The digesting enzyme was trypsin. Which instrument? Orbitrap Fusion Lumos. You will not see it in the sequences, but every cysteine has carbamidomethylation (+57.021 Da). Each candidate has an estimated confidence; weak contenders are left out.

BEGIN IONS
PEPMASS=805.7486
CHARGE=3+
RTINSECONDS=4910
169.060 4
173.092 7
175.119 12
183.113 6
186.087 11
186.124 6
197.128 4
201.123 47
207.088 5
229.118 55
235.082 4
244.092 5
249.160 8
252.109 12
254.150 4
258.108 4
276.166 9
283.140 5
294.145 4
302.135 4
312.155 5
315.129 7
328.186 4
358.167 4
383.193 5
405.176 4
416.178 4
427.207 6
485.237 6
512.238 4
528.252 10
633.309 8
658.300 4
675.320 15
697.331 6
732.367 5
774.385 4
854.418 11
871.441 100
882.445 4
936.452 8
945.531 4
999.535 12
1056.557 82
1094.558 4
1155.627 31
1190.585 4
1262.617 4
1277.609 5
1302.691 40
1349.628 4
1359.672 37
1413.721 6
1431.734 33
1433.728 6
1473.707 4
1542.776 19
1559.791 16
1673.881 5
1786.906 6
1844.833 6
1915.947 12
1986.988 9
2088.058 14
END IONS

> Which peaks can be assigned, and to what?
175.119 → y1
427.207 → y3
528.252 → y4
675.320 → y5
774.385 → y6
871.441 → y7
999.535 → y8
1056.557 → y9
1155.627 → y10
1302.691 → y11
1431.734 → y12
1559.791 → y13
1786.906 → y15
1915.947 → y16
1986.988 → y17
2088.058 → y18
229.118 → b2
328.186 → b3
1359.672 → b12
658.300 → y5-17
854.418 → y7-17
1413.721 → y12-18
1542.776 → y13-17
201.123 → a2
173.092 → internal TA
186.124 → internal GK
197.128 → internal PV
244.092 → internal EN
258.108 → internal QE
302.135 → internal TAE
315.129 → internal AEN
405.176 → internal QEF
416.178 → internal TAEN
485.237 → internal ENLQ
697.331 → internal PVFTHD

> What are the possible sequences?
VEVTAENLQEFVGKPVFTHDR [0.99]

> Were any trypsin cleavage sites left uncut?
No, none.

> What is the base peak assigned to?
The signal at m/z 871.441 corresponds to y7, namely the last 7 residues (PVFTHDR), charge 1+.